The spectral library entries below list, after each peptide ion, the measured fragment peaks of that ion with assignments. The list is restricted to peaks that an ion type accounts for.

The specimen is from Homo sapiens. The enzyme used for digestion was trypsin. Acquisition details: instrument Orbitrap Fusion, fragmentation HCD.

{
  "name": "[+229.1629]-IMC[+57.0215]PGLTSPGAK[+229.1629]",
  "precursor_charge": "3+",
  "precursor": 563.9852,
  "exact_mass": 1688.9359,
  "mzs": [133.043, 155.081, 157.097, 185.093, 230.170, 301.197, 315.258, 343.253, 376.276, 447.312, 474.294, 504.333, 601.386, 606.334, 634.322, 688.417, 760.403, 788.398, 873.484, 901.480],
  "intensities": [144, 228, 104, 67, 1000, 590, 188, 396, 499, 192, 380, 793, 942, 183, 804, 168, 97, 872, 136, 110],
  "ann": ["imm. C(cam)", "int PG", "int SP-CO", "int SP", "whole tag", "y4 2+", "a1", "b1", "y1", "y2", "b2", "y3", "y4", "a3", "b3", "y5", "a5", "b5", "a6", "b6"]
}
Estimated probability: 99%

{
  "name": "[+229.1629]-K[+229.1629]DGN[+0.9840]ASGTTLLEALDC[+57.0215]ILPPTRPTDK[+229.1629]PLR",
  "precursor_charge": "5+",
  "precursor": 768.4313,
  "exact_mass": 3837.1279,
  "mzs": [133.043, 175.119, 230.170, 351.730, 371.760, 437.755, 545.302, 586.820, 595.822, 637.344, 646.347, 693.881, 702.889, 742.515, 745.437, 753.950, 759.436, 810.493, 823.953, 859.480, 867.045, 947.050, 1004.568, 1061.109, 1096.635, 1161.139],
  "intensities": [129, 337, 467, 324, 148, 827, 144, 176, 166, 531, 873, 290, 1000, 504, 247, 894, 402, 392, 379, 233, 202, 338, 407, 244, 201, 205],
  "ann": ["imm. C(cam)", "y1", "whole tag", "b2 2+", "y4 2+", "b4 2+", "b7 2+", "b8-H2O 2+", "b8 2+", "b9-H2O 2+", "b9 2+", "b10-H2O 2+", "b10 2+", "y4", "y11-NH3 2+", "y11 2+", "b11 2+", "y12 2+", "b12 2+", "b13 2+", "y13 2+", "y14 2+", "y15 2+", "y16 2+", "y17 2+", "y18 2+"]
}
Estimated probability: 95%

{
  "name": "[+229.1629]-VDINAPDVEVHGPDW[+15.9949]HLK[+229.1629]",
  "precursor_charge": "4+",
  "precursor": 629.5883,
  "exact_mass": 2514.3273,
  "mzs": [185.092, 195.087, 213.086, 230.170, 312.154, 313.713, 329.237, 376.275, 407.166, 414.751, 441.198, 444.264, 489.360, 520.781, 549.300, 557.346, 617.829, 626.420, 643.392, 667.364, 671.392, 714.435, 742.430, 828.500, 954.503, 1040.566, 1097.592, 1182.609],
  "intensities": [85, 80, 366, 1000, 82, 137, 93, 872, 105, 88, 91, 668, 551, 87, 223, 506, 315, 176, 100, 99, 701, 116, 350, 95, 172, 110, 194, 79],
  "ann": ["int PD-CO", "int HG", "int PD", "whole tag", "int PDV", "y3 2+", "b1", "y1", "int HGPD", "y4 2+", "int PDVE", "b2", "y2", "y6 2+", "y7 2+", "b3", "y8 2+", "y3", "a4", "y9 2+", "b4", "a5", "b5", "y4", "b7", "y6", "y7", "b9"]
}
Estimated probability: 90%

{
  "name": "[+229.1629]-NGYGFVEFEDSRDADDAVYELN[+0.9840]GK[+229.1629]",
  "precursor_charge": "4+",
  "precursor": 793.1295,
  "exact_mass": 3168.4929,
  "mzs": [120.080, 136.075, 230.170, 376.275, 433.297, 548.323, 661.404, 768.385, 867.455, 966.423, 996.505, 1023.945, 1059.468, 1109.000, 1387.630],
  "intensities": [250, 1000, 677, 647, 450, 834, 252, 107, 119, 140, 136, 506, 346, 193, 120],
  "ann": ["imm. F", "imm. Y", "whole tag", "y1", "y2", "y3", "y4", "b5", "b6", "b15 2+", "b7", "b16 2+", "b17 2+", "b18 2+", "b10"]
}
Estimated probability: 99%